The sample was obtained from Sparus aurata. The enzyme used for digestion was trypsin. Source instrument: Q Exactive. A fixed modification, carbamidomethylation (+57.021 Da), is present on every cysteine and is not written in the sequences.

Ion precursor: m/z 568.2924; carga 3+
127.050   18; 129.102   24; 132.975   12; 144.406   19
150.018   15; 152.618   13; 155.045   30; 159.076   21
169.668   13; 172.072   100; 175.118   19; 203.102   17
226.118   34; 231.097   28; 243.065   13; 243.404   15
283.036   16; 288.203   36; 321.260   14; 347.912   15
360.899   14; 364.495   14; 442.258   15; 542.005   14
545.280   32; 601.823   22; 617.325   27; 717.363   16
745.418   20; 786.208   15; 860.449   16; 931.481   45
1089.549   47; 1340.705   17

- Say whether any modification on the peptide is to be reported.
  No reportable modification.

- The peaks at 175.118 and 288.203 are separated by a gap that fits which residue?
  The spacing of 113.085 matches leucine or isoleucine (L/I), whose residue mass is 113.084.

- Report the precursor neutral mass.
  Multiplying (m/z − 1.00728) by 3 gives a neutral mass of 1701.855 Da.

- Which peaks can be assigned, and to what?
  b2-NH3+	155.05
SA internal	159.08
b2+	172.07
y1+	175.12
TE-CO internal	203.10
TE internal	231.10
y2+	288.20
y10++	545.28
y11++	601.82
y5+	617.33
y6+	745.42
y7+	860.45
y8+	931.48
y10+	1089.55

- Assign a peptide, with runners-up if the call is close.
  GNVTEISAADKAEELR, 99%

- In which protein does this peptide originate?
  Xaa-Pro aminopeptidase 1 (XPNPEP1, A0A671WIK1), residues 452 to 467.

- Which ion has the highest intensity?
  m/z 172.072 is identified as b2+, representing the first 2 residues (GN), charge 1+.

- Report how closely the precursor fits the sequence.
  From the calculated m/z, 568.2917, an error of +1.2 ppm follows.

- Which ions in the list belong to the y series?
  y1, y2, y5, y6, y7, y8, y10 and y11.